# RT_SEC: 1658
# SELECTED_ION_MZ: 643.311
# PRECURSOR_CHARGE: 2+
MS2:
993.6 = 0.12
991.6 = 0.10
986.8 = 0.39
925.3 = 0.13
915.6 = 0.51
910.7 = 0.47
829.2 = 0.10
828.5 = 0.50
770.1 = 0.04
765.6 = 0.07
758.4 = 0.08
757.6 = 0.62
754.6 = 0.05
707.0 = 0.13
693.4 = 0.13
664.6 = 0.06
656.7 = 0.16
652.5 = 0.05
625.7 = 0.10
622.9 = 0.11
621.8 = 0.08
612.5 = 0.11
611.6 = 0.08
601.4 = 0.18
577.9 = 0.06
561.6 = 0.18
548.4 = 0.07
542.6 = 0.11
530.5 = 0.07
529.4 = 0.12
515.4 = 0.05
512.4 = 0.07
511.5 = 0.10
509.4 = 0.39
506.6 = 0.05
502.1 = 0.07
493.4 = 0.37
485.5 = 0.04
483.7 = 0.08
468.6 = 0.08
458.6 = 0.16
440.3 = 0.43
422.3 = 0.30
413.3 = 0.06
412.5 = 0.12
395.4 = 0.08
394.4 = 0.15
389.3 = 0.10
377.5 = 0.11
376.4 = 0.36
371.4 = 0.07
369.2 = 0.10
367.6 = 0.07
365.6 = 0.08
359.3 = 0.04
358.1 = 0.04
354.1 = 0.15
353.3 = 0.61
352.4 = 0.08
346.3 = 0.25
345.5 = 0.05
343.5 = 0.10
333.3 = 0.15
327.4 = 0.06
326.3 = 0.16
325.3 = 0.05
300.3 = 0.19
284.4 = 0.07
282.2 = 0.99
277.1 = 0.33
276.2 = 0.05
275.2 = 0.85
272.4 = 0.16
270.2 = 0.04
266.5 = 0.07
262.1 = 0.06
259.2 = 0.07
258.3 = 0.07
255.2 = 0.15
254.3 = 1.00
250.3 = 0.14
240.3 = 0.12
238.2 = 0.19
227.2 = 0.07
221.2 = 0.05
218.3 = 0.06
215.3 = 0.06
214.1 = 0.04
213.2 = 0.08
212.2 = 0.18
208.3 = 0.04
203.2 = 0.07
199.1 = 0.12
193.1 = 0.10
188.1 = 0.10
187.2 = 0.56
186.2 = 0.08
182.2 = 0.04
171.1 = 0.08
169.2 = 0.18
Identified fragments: 218.3 y2+ +AK, 275.2 y3+ +G, 346.3 y4+ +A, 509.4 y5+ +Y, 757.6 y7+ +TM(ox), 828.5 y8+ +A, 915.6 y9+ +S, 187.2 b2+ +EG, 300.3 b3+ +I, 371.4 b4+ +A, 529.4 b6+ +SA, 258.3 y3-NH3+, 169.2 b2-H2O+, 282.2 b3-H2O+, 353.3 b4-H2O+, 440.3 b5-H2O+, 612.5 b7-H2O+, 993.6 b10-H2O+, 272.4 a3+, 758.4 y7+ M+1
Call: EGIASATM(ox)YAGAK (99%)
Mods: oxidation on M8
Elemental formula: C54H88N14O20S
Calculated mass: 1284.6020 Da
Cleavages seen: 9 of 12
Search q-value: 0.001
From protein: Cytosolic 5'-nucleotidase 1B (Nt5c1b, Q91YE9)
Residues: 402-414
Species: Mus musculus
Stretches of unproven order: E1-G2, T7-M8, A12-K13

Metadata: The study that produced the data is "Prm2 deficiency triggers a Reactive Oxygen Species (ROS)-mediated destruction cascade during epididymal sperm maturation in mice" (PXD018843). The sample analysed here came from Mus musculus. For digestion, trypsin was used. Peptides were fragmented with CID and the spectra were recorded on LTQ Orbitrap Elite. Fragment masses are of low resolution, good to about 0.5 m/z.